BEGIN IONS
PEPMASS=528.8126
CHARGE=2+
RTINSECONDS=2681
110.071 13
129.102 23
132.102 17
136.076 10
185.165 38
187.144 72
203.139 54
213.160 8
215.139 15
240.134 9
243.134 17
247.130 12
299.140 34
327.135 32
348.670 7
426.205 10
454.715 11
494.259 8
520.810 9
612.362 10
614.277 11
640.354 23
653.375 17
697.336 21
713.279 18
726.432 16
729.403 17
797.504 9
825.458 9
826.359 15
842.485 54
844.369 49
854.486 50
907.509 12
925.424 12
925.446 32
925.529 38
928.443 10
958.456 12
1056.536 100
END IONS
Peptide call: TIIRQNQAL
Reliability: firm, 99%
Molecular formula: C45H81N15O14
Explained intensity: 38%
Source protein: Major vault protein (MVP, Q14764)
Organism: Homo sapiens
Observed mass: 1055.611 Da
What each peak is:
y1 132.102
a2 187.144
y2 203.139
b2 215.139
b6 726.432
y6 729.403
y7-NH3 825.458
y7 842.485
b7 854.486
b8-H2O 907.509
b8 925.529

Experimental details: Source organism: Homo sapiens. Recorded for this sample: material: primary tumor tissue (colon); clinical group: colorectal adenocarcinoma; extract: HLA class I peptides (W6/32 immunoprecipitation). Prep note: protease digestion skipped. Which instrument? Orbitrap Ascend.